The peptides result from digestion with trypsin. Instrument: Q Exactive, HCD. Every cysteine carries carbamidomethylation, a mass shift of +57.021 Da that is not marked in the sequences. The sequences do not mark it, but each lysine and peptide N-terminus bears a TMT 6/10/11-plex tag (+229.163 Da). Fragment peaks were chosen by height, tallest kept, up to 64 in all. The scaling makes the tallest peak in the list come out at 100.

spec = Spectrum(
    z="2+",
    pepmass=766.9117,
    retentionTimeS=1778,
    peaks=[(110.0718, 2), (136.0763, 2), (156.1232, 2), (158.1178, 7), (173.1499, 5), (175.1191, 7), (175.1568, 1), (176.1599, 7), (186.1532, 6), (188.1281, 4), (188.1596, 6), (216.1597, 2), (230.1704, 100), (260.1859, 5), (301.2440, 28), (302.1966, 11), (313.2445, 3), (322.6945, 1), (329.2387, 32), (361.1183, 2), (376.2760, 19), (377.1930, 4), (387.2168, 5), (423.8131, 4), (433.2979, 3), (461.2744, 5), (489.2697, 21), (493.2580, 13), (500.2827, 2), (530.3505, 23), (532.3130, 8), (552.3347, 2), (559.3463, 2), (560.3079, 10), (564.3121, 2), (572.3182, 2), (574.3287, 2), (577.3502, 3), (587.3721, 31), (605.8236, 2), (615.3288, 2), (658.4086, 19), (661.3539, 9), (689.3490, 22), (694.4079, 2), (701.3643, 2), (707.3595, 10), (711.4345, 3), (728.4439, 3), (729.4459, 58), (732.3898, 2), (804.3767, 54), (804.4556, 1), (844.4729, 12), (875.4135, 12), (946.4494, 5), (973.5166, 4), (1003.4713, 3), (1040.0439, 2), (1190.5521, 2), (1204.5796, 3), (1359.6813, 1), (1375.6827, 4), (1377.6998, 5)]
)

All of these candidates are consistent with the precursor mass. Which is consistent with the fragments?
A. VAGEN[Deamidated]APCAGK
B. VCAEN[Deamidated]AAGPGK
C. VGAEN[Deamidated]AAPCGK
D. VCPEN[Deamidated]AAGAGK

Candidate B: VCAEN[Deamidated]AAGPGK. The b and y ions that match come to 5 for A, 17 for B, 5 for C and 5 for D.

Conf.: 0.99
Assignments:
y(1) 376.2760
y(2) 433.2979
y(3) 530.3505
y(4) 587.3721
y(5) 658.4086
y(6) 729.4459
y(7) 844.4729
y(8) 973.5166
y(10) 1204.5796
b(1) 329.2387
b(2) 489.2697
b(3) 560.3079
b(4) 689.3490
b(5) 804.3767
b(6) 875.4135
b(7) 946.4494
b(8) 1003.4713
a(1) 301.2440
a(2) 461.2744
a(3) 532.3130
a(4) 661.3539
int. CAE 361.1183
whole tag 230.1704